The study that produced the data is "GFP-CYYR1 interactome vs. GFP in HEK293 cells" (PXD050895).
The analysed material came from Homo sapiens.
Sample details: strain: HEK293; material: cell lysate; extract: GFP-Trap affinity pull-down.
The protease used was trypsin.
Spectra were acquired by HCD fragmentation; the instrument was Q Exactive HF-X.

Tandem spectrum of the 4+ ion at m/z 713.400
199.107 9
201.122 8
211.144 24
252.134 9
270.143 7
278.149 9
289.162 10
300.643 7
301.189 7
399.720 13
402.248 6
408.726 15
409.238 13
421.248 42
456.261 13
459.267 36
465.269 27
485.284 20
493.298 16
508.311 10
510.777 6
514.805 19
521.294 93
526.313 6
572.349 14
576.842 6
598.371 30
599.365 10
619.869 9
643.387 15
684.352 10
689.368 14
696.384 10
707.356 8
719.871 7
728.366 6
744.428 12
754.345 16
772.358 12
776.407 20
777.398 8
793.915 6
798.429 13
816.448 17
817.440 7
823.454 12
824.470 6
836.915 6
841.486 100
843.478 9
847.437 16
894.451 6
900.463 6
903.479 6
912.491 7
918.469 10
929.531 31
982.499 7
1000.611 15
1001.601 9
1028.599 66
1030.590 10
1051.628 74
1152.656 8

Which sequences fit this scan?
RGHAVPPTLVPLMNGSATPLPTALGLGGR - 0.99

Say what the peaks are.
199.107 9 internal-PT
201.122 8 ?
211.144 24 internal-PL
252.134 9 internal-ATP-H2O
270.143 7 internal-ATP
278.149 9 ?
289.162 10 y3
300.643 7 ?
301.189 7 ?
399.720 13 b8-H2O 2+
402.248 6 y4
408.726 15 b8 2+
409.238 13 ?
421.248 42 y9 2+
456.261 13 b9-H2O 2+
459.267 36 y5
465.269 27 b9 2+
485.284 20 ?
493.298 16 a5
508.311 10 internal-PPTLV
510.777 6 ?
514.805 19 b10 2+
521.294 93 b5
526.313 6 y11 2+
572.349 14 y6
576.842 6 y12 2+
598.371 30 ?
599.365 10 ?
619.869 9 b12 2+
643.387 15 y7
684.352 10 ?
689.368 14 ?
696.384 10 ?
707.356 8 ?
719.871 7 ?
728.366 6 ?
744.428 12 y8
754.345 16 ?
772.358 12 ?
776.407 20 ?
777.398 8 ?
793.915 6 ?
798.429 13 b8-H2O
816.448 17 b8
817.440 7 ?
823.454 12 ?
824.470 6 y9-NH3
836.915 6 ?
841.486 100 y9
843.478 9 ?
847.437 16 ?
894.451 6 ?
900.463 6 ?
903.479 6 y19-NH3 2+
912.491 7 b9-NH3
918.469 10 ?
929.531 31 b9
982.499 7 ?
1000.611 15 a10
1001.601 9 ?
1028.599 66 b10
1030.590 10 ?
1051.628 74 y11
1152.656 8 y12

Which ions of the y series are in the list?
y3, y4, y5, y6, y7, y8, y9, y11 and y12.

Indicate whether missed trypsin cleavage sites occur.
Yes, 1: after R1.

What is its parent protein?
Interferon regulatory factor 2-binding protein 2 (IRF2BP2, Q7Z5L9), residues 180 to 208.

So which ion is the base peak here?
The annotation at m/z 841.486 is y9, which stands for the last 9 residues (PTALGLGGR), charge 1+.